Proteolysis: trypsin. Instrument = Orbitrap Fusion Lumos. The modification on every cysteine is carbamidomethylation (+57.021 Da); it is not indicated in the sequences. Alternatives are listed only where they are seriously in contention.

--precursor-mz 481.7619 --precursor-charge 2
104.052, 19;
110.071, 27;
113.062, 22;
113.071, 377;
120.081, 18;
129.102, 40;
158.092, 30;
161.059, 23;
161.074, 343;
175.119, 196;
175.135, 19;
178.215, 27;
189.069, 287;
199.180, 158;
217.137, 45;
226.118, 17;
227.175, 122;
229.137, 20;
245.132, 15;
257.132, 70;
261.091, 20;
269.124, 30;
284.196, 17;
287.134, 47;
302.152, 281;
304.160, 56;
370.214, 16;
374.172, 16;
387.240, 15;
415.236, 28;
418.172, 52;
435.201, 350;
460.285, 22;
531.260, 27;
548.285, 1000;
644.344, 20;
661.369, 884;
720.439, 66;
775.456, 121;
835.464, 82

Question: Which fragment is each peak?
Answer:
imm. M 104.052
y1-NH3+ 158.092
a2+ 161.074
y1+ 175.119
b2+ 189.069
internal LL-CO 199.180
internal ML-CO 217.137
internal LL 227.175
internal ML 245.132
internal ME 261.091
y2-NH3+ 287.134
b3+ 302.152
y2+ 304.160
internal LME 374.172
a4+ 387.240
b4+ 415.236
y3-NH3+ 418.172
y3+ 435.201
y4-NH3+ 531.260
y4+ 548.285
y5-NH3+ 644.344
y5+ 661.369

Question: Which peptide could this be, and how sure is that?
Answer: GMLLLMER - very strong, 99%

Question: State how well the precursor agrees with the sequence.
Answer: By calculation the m/z is 481.7617, which means an error of +0.4 ppm.